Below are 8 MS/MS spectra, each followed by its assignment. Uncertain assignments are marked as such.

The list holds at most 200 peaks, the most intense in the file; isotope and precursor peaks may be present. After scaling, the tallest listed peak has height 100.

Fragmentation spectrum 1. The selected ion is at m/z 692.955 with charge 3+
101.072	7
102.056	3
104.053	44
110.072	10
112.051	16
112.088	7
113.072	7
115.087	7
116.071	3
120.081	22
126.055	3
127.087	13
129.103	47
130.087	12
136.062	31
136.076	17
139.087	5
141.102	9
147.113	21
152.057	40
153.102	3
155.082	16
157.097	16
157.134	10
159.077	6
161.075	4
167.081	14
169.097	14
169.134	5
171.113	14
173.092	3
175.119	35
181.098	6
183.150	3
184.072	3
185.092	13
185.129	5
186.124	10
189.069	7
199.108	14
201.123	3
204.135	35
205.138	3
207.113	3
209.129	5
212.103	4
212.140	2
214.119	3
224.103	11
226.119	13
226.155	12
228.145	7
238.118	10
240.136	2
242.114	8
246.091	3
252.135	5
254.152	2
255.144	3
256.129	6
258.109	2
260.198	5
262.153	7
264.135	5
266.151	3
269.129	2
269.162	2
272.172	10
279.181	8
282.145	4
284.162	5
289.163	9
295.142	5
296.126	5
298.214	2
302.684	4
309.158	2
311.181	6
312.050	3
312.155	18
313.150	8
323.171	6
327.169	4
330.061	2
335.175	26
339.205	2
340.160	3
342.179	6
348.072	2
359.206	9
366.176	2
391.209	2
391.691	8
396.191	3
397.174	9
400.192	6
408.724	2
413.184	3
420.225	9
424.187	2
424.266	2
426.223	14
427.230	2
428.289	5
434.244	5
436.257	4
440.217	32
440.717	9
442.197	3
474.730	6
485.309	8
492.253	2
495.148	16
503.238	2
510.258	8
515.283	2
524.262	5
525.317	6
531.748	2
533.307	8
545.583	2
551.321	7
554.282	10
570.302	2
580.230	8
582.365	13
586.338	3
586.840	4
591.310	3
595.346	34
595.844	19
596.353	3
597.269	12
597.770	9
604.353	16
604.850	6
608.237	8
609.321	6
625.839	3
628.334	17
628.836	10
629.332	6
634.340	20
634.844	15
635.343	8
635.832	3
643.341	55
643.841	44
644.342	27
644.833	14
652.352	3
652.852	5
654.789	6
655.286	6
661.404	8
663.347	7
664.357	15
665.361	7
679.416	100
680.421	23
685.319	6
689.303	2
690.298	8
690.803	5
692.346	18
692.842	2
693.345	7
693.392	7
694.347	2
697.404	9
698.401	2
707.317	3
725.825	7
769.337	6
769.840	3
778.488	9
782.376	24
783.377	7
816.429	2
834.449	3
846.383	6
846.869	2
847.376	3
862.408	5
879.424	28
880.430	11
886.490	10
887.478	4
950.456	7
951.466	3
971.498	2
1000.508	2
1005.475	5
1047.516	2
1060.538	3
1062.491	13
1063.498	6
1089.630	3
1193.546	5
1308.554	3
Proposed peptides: {"VGMGPSAADMGGS[Phospho]PPMQHNR": 0.99}
Molecular formula: C80H130N27O30PS3 | Theoretical neutral mass: 2075.8377 Da | Species: Neurospora crassa | Order not shown by the fragments: V1-G2, M3-S13
Peak assignments: 175.119 [y(1)] | 289.163 [y(2)] | 426.223 [y(3)] | 554.282 [y(4)] | 685.319 [y(5)] | 782.376 [y(6)] | 391.691 [y(6)++] | 879.424 [y(7)] | 440.217 [y(7)++] | 157.097 [b(2)] | 269.129 [y(4)-NH3++] | 862.408 [y(7)-NH3] | 474.730 [y(8)-H3PO4++] | 1005.475 [y(9)-H3PO4] | 503.238 [y(9)-H3PO4++] | 1062.491 [y(10)-H3PO4] | 531.748 [y(10)-H3PO4++] | 1193.546 [y(11)-H3PO4] | 597.269 [y(11)-H3PO4++] | 1308.554 [y(12)-H3PO4] | 654.789 [y(12)-H3PO4++] | 690.298 [y(13)-H3PO4++] | 725.825 [y(14)-H3PO4++] | 769.337 [y(15)-H3PO4++] | 846.383 [y(17)-H3PO4++] | 139.087 [b(2)-H2O] | 129.103 [a(2)] | 224.103 [int(GPS-H2O)] | 238.118 [int(PSA-H2O)] | 242.114 [int(GPS)] | 246.091 [int(GMG)] | 256.129 [int(PSA)] | 258.109 [int(AAD)] | 313.150 [int(GPSA)] | 327.169 [int(PSAA)] | 442.197 [int(PSAAD)] | 101.072 [imm(Q)] | 104.053 [imm(M)] | 110.072 [imm(H)] | 112.088 [imm(R-NH3)] | 427.230 [y(3) isotope] | 440.717 [y(7)++ isotope] | 597.770 [y(11)-H3PO4++ isotope] | 655.286 [y(12)-H3PO4++ isotope] | 690.803 [y(13)-H3PO4++ isotope] | 769.840 [y(15)-H3PO4++ isotope] | 783.377 [y(6) isotope] | 880.430 [y(7) isotope] | 1063.498 [y(10)-H3PO4 isotope]

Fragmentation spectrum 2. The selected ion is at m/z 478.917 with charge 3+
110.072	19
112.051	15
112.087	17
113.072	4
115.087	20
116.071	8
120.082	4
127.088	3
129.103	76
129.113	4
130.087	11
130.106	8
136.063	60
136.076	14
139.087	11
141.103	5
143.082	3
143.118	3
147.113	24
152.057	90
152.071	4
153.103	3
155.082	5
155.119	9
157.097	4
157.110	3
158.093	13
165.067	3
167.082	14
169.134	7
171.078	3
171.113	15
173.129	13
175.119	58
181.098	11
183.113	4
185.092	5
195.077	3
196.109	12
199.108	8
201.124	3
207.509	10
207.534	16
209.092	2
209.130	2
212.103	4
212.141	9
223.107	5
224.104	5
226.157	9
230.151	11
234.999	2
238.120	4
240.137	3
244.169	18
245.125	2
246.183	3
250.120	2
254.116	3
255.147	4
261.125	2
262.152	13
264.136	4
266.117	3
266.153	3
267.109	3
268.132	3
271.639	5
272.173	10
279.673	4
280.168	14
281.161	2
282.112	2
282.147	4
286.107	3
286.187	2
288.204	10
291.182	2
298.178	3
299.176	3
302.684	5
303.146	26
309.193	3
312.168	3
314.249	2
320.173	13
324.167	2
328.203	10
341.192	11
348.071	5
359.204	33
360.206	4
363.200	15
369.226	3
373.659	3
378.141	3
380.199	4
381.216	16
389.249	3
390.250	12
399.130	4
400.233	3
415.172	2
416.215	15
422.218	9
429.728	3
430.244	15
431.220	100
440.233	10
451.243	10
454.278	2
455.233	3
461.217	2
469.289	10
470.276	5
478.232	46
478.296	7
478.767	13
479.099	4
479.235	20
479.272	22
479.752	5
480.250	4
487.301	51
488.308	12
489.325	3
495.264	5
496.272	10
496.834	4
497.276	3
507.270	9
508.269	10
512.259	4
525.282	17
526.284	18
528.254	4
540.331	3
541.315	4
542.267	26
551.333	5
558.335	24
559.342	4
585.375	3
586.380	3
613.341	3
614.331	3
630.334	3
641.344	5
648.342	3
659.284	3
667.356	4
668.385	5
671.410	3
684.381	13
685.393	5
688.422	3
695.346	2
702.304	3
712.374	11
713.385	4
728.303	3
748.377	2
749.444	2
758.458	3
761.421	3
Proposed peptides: {"T[Phospho]PVTPTSIAPSRK": 0.55, "TPVT[Phospho]PTSIAPSRK": 0.35}
Species: Neurospora crassa
Peak assignments, assuming the first: 147.113 [y(1)] | 390.250 [y(3)] | 487.301 [y(4)] | 558.335 [y(5)] | 279.673 [y(5)++] | 671.410 [y(6)] | 758.458 [y(7)] | 378.141 [b(3)] | 129.103 [y(1)-H2O] | 130.087 [y(1)-NH3] | 286.187 [y(2)-NH3] | 469.289 [y(4)-H2O] | 470.276 [y(4)-NH3] | 540.331 [y(5)-H2O] | 541.315 [y(5)-NH3] | 181.098 [b(2)-H3PO4] | 280.168 [b(3)-H3PO4] | 381.216 [b(4)-H3PO4] | 659.284 [b(6)-H2O] | 112.087 [imm(R-NH3)] | 129.113 [imm(R)] | 130.106 [y(1)-H2O isotope] | 488.308 [y(4) isotope] | 559.342 [y(5) isotope]

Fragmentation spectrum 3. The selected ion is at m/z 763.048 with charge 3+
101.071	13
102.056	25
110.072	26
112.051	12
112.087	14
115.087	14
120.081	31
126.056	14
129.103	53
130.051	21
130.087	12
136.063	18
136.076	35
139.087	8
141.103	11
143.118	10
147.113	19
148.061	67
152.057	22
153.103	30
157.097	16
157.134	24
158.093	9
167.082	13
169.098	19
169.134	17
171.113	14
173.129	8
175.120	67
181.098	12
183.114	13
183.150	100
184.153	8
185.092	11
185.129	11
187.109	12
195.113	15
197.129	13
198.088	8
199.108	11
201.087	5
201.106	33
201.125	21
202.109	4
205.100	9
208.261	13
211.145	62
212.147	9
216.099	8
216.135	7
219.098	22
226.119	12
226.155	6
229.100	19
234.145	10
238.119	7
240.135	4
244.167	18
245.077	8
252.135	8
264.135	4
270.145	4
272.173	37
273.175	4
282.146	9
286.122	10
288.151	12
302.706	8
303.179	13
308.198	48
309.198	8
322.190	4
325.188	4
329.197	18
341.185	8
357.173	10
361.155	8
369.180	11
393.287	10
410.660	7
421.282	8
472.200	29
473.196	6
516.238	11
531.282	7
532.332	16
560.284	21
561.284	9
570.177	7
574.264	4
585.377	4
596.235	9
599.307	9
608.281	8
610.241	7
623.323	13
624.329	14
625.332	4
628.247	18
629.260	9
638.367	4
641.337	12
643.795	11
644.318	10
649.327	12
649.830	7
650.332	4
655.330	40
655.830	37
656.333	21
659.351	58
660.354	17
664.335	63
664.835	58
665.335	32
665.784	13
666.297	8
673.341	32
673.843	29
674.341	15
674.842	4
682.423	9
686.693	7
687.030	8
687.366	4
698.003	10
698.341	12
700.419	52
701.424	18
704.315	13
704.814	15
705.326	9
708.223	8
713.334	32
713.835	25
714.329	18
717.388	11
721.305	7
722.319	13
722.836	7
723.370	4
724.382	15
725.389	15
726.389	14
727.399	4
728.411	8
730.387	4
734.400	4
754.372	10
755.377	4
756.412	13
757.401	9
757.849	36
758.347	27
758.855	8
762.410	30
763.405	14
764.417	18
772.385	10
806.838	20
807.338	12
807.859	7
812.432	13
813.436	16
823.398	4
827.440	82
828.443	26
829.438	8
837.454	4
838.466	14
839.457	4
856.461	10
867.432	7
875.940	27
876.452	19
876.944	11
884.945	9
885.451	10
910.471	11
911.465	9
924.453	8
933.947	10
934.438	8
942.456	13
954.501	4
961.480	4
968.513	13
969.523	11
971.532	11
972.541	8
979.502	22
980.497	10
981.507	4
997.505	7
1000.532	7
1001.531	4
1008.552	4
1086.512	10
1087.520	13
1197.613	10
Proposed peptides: {"LPPIPTTSEKQST[Phospho]PAPSTAAGR": 0.70, "LPPIPTTSEKQS[Phospho]TPAPSTAAGR": 0.15, "none of these": 0.15}
Species: Neurospora crassa
Peak assignments, assuming the first: 175.120 [y(1)] | 303.179 [y(3)] | 659.351 [y(7)] | 730.387 [y(8)] | 827.440 [y(9)] | 211.145 [b(2)] | 308.198 [b(3)] | 421.282 [b(4)] | 158.093 [y(1)-NH3] | 641.337 [y(7)-H2O] | 910.471 [y(10)-H3PO4] | 997.505 [y(11)-H3PO4] | 884.945 [y(18)-H3PO4++] | 183.150 [a(2)] | 393.287 [a(4)] | 101.071 [imm(Q)] | 102.056 [imm(E)] | 112.087 [imm(R-NH3)] | 184.153 [a(2) isotope] | 212.147 [b(2) isotope] | 309.198 [b(3) isotope] | 660.354 [y(7) isotope] | 828.443 [y(9) isotope] | 885.451 [y(18)-H3PO4++ isotope]

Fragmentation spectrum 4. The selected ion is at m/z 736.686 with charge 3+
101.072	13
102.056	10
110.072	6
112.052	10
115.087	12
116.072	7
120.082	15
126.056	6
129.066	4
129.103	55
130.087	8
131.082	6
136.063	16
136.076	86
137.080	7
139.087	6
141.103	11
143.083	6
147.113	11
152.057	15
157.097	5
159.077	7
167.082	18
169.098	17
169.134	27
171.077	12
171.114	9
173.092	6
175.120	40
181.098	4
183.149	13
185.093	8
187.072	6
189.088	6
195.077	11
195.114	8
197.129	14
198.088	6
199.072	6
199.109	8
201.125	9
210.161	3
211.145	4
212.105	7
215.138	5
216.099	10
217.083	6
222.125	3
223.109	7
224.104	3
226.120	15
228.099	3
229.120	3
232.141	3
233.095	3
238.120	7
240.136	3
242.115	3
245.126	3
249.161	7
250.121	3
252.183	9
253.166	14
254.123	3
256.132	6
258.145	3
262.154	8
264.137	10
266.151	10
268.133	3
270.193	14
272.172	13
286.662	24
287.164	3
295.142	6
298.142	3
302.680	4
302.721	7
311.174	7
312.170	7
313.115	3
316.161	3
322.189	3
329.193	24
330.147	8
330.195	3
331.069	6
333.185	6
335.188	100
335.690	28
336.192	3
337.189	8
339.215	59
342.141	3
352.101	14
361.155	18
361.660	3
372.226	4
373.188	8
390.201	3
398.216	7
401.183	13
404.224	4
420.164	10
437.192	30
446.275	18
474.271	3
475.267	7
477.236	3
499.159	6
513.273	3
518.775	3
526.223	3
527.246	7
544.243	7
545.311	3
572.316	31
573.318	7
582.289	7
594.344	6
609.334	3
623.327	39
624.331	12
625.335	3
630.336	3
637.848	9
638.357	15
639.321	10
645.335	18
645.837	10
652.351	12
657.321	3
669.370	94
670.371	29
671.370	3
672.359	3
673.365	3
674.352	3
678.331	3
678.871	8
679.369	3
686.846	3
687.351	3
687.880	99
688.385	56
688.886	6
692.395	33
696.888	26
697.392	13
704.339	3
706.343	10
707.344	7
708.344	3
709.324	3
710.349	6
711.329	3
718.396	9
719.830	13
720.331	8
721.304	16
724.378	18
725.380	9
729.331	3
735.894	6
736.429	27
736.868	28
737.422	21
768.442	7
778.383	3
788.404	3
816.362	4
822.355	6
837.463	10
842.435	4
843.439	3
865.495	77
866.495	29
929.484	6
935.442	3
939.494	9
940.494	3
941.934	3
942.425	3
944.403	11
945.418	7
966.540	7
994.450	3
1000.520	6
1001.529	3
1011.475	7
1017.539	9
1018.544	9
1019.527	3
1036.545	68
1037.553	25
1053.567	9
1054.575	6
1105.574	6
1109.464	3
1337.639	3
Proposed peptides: {"YS[Phospho]PAPSSGSQLSTPVPPAAASR": 0.80, "YSPAPSSGS[Phospho]QLSTPVPPAAASR": 0.05, "none of these": 0.15}
Species: Neurospora crassa
Peak assignments, assuming the first: 175.120 [y(1)] | 262.154 [y(2)] | 333.185 [y(3)] | 404.224 [y(4)] | 475.267 [y(5)] | 572.316 [y(6)] | 286.662 [y(6)++] | 669.370 [y(7)] | 335.188 [y(7)++] | 768.442 [y(8)] | 865.495 [y(9)] | 966.540 [y(10)] | 1053.567 [y(11)] | 939.494 [y(20)++] | 331.069 [b(2)] | 499.159 [b(4)] | 245.126 [y(2)-NH3] | 316.161 [y(3)-NH3] | 652.351 [y(7)-NH3] | 1036.545 [y(11)-NH3] | 518.775 [y(11)-NH3++] | 233.095 [b(2)-H3PO4] | 330.147 [b(3)-H3PO4] | 401.183 [b(4)-H3PO4] | 729.331 [b(8)-H3PO4] | 816.362 [b(9)-H3PO4] | 944.403 [b(10)-H3PO4] | 238.120 [int(APS-H2O)] | 240.136 [int(PAA)] | 256.132 [int(APS)] | 266.151 [int(PAP)] | 311.174 [int(PAAA)] | 337.189 [int(PPAA)] | 101.072 [imm(Q)] | 136.076 [imm(Y)] | 137.080 [imm(Y) isotope] | 287.164 [y(6)++ isotope] | 335.690 [y(7)++ isotope] | 336.192 [y(7)++ 2nd isotope] | 573.318 [y(6) isotope] | 670.371 [y(7) isotope] | 671.370 [y(7) 2nd isotope] | 866.495 [y(9) isotope] | 1037.553 [y(11)-NH3 isotope] | 1054.575 [y(11) isotope]

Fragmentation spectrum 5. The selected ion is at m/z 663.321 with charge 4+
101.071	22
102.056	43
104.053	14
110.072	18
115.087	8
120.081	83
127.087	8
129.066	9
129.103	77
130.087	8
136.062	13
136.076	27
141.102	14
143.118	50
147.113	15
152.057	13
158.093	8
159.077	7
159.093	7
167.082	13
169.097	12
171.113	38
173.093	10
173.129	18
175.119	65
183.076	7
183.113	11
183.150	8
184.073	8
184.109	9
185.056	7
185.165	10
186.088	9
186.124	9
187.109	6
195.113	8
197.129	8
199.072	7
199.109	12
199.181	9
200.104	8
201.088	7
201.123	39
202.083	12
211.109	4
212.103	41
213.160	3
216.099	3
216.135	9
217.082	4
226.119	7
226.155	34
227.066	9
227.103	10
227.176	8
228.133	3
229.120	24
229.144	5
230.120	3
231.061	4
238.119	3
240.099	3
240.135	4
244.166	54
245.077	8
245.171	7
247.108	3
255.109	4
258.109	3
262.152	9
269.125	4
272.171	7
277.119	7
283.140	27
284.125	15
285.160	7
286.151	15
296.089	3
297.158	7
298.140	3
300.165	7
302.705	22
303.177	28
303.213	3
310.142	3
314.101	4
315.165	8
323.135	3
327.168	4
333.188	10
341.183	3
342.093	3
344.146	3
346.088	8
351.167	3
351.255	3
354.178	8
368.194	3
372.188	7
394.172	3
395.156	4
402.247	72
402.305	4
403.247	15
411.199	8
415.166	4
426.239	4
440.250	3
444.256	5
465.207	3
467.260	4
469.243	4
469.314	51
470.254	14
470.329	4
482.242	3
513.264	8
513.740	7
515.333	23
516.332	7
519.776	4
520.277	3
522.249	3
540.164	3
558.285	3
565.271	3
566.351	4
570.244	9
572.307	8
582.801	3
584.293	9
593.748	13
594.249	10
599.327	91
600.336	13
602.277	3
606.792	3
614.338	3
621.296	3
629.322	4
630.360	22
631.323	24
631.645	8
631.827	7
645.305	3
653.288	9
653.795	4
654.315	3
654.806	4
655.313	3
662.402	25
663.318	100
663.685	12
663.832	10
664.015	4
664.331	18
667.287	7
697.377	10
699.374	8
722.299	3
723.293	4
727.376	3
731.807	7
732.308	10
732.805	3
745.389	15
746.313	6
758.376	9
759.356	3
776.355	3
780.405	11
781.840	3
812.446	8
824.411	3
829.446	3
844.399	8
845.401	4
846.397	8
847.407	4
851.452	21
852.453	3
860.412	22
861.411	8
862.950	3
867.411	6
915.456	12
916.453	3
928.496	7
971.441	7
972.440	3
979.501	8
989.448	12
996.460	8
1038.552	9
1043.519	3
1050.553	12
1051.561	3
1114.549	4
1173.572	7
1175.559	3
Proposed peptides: {"KSST[Phospho]PAPAPQKEPEPEPTVEEPPK": 0.45, "KSS[Phospho]TPAPAPQKEPEPEPTVEEPPK": 0.20, "KSSTPAPAPQKEPEPEPT[Phospho]VEEPPK": 0.20}
Species: Neurospora crassa
Peak assignments, assuming the first: 147.113 [y(1)] | 244.166 [y(2)] | 171.113 [y(3)++] | 513.264 [y(9)++] | 216.135 [b(2)] | 1173.572 [b(11)] | 129.103 [y(1)-H2O] | 130.087 [y(1)-NH3] | 226.155 [y(2)-H2O] | 199.109 [b(2)-NH3] | 285.160 [b(3)-H2O] | 663.318 [precursor++++] | 101.071 [imm(Q)] | 102.056 [imm(E)] | 245.171 [y(2) isotope]

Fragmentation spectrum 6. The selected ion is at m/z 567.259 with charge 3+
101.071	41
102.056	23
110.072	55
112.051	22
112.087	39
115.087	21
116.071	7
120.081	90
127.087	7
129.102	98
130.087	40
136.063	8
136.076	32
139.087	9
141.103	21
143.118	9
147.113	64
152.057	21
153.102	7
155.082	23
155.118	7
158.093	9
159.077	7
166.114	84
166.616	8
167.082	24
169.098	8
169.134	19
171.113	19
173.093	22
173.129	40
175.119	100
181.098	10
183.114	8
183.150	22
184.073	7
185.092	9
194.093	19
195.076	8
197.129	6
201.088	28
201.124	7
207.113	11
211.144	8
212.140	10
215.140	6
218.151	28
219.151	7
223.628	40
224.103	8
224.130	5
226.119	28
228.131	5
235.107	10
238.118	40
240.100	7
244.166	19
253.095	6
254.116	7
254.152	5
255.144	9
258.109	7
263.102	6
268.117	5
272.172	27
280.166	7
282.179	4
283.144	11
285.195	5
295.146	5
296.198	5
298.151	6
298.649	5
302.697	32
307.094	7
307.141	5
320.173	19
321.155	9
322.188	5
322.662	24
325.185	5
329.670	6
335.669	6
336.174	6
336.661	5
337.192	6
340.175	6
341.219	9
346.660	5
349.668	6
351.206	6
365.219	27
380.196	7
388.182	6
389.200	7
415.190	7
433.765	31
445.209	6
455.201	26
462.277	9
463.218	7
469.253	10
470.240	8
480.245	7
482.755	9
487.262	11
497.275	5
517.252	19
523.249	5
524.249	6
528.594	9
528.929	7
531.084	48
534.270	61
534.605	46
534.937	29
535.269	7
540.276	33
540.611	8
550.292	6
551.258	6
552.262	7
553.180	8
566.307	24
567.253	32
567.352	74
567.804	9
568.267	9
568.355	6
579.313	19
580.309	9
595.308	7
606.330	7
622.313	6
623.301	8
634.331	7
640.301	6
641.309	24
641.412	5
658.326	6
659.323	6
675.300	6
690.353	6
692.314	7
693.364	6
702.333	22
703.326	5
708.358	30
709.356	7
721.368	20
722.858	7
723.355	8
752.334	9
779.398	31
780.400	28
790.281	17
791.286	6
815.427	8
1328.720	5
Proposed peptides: {"DNRS[Phospho]PASLAEVDFAK": 0.80, "DNRSPAS[Phospho]LAEVDFAK": 0.15}
Species: Neurospora crassa
Peak assignments, assuming the first: 147.113 [y(1)] | 218.151 [y(2)] | 365.219 [y(3)] | 183.114 [y(3)++] | 480.245 [y(4)] | 579.313 [y(5)] | 708.358 [y(6)] | 779.398 [y(7)] | 553.180 [b(4)] | 129.102 [y(1)-H2O] | 130.087 [y(1)-NH3] | 201.124 [y(2)-NH3] | 463.218 [y(4)-NH3] | 690.353 [y(6)-H2O] | 455.201 [b(4)-H3PO4] | 552.262 [b(5)-H3PO4] | 623.301 [b(6)-H3PO4] | 790.281 [b(7)-H2O] | 102.056 [imm(E)] | 112.087 [imm(R-NH3)] | 120.081 [imm(F)] | 709.356 [y(6) isotope] | 780.400 [y(7) isotope] | 791.286 [b(7)-H2O isotope]

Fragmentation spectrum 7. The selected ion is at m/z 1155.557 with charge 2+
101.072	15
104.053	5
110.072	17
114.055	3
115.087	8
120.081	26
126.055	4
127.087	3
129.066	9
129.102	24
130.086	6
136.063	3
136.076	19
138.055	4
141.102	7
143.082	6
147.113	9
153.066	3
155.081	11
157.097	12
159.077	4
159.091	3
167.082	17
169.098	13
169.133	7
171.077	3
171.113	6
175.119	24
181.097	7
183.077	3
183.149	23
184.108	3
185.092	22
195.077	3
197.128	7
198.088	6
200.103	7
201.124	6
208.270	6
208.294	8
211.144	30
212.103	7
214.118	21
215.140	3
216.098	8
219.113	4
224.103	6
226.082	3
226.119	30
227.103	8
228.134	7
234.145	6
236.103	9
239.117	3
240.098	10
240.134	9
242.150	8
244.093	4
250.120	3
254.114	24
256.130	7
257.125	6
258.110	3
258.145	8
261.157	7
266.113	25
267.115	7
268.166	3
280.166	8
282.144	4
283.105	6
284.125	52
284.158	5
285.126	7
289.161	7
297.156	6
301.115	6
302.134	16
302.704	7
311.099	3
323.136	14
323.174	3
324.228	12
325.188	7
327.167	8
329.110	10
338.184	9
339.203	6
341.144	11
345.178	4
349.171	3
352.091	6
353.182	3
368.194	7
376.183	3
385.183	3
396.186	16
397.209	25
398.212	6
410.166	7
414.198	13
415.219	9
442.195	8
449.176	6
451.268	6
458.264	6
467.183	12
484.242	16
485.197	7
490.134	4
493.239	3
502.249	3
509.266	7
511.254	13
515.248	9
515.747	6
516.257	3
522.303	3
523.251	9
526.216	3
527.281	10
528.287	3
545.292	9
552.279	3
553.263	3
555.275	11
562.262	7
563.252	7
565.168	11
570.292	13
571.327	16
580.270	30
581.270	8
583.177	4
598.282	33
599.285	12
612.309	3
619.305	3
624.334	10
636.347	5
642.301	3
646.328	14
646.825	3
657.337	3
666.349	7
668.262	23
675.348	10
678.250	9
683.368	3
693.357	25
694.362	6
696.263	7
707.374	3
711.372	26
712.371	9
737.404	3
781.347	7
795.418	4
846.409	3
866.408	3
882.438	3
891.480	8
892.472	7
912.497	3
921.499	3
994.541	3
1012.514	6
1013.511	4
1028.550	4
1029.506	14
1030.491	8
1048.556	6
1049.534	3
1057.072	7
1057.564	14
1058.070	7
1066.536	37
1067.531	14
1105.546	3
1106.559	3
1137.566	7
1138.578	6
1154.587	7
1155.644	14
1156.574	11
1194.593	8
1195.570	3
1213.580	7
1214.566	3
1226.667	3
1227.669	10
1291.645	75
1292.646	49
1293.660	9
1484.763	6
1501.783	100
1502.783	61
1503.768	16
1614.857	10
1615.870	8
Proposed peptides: {"S[Phospho]PSSSGLLPLPGAPSSSWALYR": 0.45, "SPS[Phospho]SSGLLPLPGAPSSSWALYR": 0.25, "SPSS[Phospho]SGLLPLPGAPSSSWALYR": 0.15, "SPSSS[Phospho]GLLPLPGAPSSSWALYR": 0.10}
Species: Neurospora crassa
Peak assignments, assuming the first: 175.119 [y(1)] | 338.184 [y(2)] | 451.268 [y(3)] | 522.303 [y(4)] | 795.418 [y(6)] | 882.438 [y(7)] | 1066.536 [y(9)] | 1137.566 [y(10)] | 1194.593 [y(11)] | 1291.645 [y(12)] | 646.328 [y(12)++] | 1501.783 [y(14)] | 1614.857 [y(15)] | 352.091 [b(3)] | 583.177 [b(6)] | 696.263 [b(7)] | 1484.763 [y(14)-NH3] | 167.082 [b(2)-H3PO4] | 254.114 [b(3)-H3PO4] | 341.144 [b(4)-H3PO4] | 485.197 [b(6)-H3PO4] | 565.168 [b(6)-H2O] | 598.282 [b(7)-H3PO4] | 678.250 [b(7)-H2O] | 711.372 [b(8)-H3PO4] | 921.499 [b(10)-H3PO4] | 668.262 [a(7)] | 226.119 [int(PGA)] | 240.134 [int(SGL-H2O)] | 256.130 [int(APS)] | 258.145 [int(SGL)] | 268.166 [int(LPG)] | 323.174 [int(PGAP)] | 324.228 [int(LLP)] | 339.203 [int(LPGA)] | 345.178 [int(SSGL)] | 136.076 [imm(Y)] | 159.091 [imm(W)] | 599.285 [b(7)-H3PO4 isotope] | 646.825 [y(12)++ isotope] | 712.371 [b(8)-H3PO4 isotope] | 1067.531 [y(9) isotope] | 1138.578 [y(10) isotope] | 1292.646 [y(12) isotope] | 1293.660 [y(12) 2nd isotope] | 1502.783 [y(14) isotope] | 1615.870 [y(15) isotope]

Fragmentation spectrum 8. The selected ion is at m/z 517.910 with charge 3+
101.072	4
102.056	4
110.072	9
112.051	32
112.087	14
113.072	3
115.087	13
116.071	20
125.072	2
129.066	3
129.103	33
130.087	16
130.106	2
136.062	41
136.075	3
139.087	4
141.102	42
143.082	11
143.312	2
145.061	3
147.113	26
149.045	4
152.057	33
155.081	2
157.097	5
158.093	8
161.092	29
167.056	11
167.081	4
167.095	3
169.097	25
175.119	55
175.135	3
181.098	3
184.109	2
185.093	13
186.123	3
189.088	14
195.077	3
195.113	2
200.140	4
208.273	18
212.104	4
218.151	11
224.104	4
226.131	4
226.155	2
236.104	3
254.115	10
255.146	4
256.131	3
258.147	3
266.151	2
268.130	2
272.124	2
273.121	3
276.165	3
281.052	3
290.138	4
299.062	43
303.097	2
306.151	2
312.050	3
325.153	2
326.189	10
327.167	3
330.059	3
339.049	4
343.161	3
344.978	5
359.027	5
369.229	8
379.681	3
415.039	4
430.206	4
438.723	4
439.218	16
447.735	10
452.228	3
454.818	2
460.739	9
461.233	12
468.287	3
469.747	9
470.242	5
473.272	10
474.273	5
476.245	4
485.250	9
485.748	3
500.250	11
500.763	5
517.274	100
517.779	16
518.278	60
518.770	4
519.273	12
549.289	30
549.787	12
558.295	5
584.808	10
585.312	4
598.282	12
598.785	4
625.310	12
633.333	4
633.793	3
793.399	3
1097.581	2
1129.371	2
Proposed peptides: {"TSPAPSSGRAS[Phospho]PSAAK": 0.55, "TSPAPS[Phospho]SGRASPSAAK": 0.25, "TSPAPSS[Phospho]GRASPSAAK": 0.10}
Species: Neurospora crassa
Peak assignments, assuming the first: 147.113 [y(1)] | 218.151 [y(2)] | 473.272 [y(5)] | 598.282 [y(12)++] | 633.793 [y(13)++] | 189.088 [b(2)] | 129.103 [y(1)-H2O] | 130.087 [y(1)-NH3] | 200.140 [y(2)-H2O] | 500.763 [y(11)-H3PO4++] | 1097.581 [y(12)-H3PO4] | 549.289 [y(12)-H3PO4++] | 584.808 [y(13)-H3PO4++] | 633.333 [y(14)-H3PO4++] | 268.130 [b(3)-H2O] | 161.092 [a(2)] | 258.147 [a(3)] | 485.250 [precursor-H3PO4+++] | 254.115 [int(PSS-H2O)] | 256.131 [int(SPA)] | 266.151 [int(PAP)] | 272.124 [int(PSS)] | 327.167 [int(PSAA)] | 343.161 [int(APSS)] | 112.087 [imm(R-NH3)] | 130.106 [y(1)-H2O isotope] | 474.273 [y(5) isotope] | 549.787 [y(12)-H3PO4++ isotope] | 585.312 [y(13)-H3PO4++ isotope] | 598.785 [y(12)++ isotope]

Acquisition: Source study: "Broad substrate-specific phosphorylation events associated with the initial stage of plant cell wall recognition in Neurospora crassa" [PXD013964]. organism=Neurospora crassa. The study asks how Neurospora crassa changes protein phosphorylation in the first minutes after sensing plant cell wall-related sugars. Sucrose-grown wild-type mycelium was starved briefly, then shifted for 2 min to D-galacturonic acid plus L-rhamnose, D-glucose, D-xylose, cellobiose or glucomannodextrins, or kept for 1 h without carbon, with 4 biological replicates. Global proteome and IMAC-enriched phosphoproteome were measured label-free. The digest was prepared with trypsin. Run on Q Exactive.